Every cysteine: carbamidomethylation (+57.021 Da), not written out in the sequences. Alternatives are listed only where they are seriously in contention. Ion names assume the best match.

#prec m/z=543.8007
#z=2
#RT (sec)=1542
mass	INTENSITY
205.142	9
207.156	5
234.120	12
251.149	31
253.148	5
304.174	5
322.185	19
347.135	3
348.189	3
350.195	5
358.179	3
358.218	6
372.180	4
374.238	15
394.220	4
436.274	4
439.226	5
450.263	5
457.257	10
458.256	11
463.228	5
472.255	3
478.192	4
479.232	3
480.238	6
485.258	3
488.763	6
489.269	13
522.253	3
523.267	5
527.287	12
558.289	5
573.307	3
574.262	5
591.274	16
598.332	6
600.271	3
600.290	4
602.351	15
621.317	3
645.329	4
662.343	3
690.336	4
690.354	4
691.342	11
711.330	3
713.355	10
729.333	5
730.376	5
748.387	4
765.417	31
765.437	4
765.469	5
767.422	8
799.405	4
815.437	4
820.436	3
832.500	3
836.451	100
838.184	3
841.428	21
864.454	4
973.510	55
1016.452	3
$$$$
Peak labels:
- b4-H2O++, 234.120
- b2, 251.149
- b3-H2O, 304.174
- b3, 322.185
- AYI internal, 348.189
- y3, 374.238
- a4, 457.257
- b4, 485.258
- y4, 489.269
- b5, 598.332
- y5, 602.351
- b6, 713.355
- y6-NH3, 748.387
- y6, 765.417
- y7, 836.451
- b7, 841.428
- y8, 973.510
Ranked matches:
- LHAYIDQVK | 99%
Modifications: none
Error: -0.1 ppm
Share of listed intensity explained: 60%
From protein: DUF3570 domain-containing protein (SAMN05444388_12510, A0A1M5W928)
Taxon: Flavobacterium johnsoniae
Cleavage: one end was not made by the enzyme
Order not shown by the fragments: V8-K9

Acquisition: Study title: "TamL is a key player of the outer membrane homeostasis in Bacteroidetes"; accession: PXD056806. The material is from Flavobacterium johnsoniae. Recorded for this sample: medium: CYE medium. Proteins were digested with trypsin. Tandem mass spectra were obtained on timsTOF Pro.